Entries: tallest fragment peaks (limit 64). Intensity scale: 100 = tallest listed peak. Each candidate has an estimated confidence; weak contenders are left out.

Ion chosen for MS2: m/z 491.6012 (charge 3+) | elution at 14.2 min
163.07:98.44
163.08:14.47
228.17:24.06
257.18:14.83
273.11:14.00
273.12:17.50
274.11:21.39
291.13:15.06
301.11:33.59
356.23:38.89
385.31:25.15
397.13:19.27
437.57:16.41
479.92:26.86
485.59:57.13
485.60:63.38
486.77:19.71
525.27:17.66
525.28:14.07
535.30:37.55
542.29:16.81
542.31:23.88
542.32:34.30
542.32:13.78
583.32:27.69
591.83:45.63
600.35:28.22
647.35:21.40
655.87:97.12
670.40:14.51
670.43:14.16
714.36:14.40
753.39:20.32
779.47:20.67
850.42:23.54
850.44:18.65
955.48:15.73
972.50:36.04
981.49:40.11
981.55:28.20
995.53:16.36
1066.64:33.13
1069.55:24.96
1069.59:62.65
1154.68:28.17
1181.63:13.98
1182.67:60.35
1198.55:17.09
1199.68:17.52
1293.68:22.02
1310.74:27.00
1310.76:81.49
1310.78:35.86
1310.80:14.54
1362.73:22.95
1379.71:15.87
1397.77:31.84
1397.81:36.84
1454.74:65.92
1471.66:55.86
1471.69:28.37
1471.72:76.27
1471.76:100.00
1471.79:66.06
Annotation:
163.07 → y2 +SG
291.13 → y3 +Q
228.17 → b2 +KV
356.23 → b3 +Q
542.31 → b4 +W
670.40 → b5 +K
1069.59 → b9
535.30 → b9 2+
1182.67 → b10 +L
591.83 → b10 2+
1310.74 → b11 +Q
655.87 → b11 2+
1397.77 → b12 +S
273.12 → y3-H2O
274.11 → y3-NH3
525.28 → b4-NH3
981.49 → b8-NH3
583.32 → b10-NH3 2+
1293.68 → b11-NH3
647.35 → b11-NH3 2+
1379.71 → b12-H2O
1154.68 → a10
485.59 → prec-H2O 3+
301.11 → DNA internal
Leading candidate: KVQWKVDNALQSG - 0.99
Precursor mass error: +2.3 ppm | Matched intensity: 42% | Backbone bonds with an ion: 8 of 12 | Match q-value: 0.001 | Neutral mass: 1471.782 Da | Stretches of unproven order: K1-V2, V6-A9

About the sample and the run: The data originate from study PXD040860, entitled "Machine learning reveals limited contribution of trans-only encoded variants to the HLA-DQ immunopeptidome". Organism of origin: Homo sapiens. Note that the peptides were measured with no protease digestion. Instrument used: TripleTOF 5600.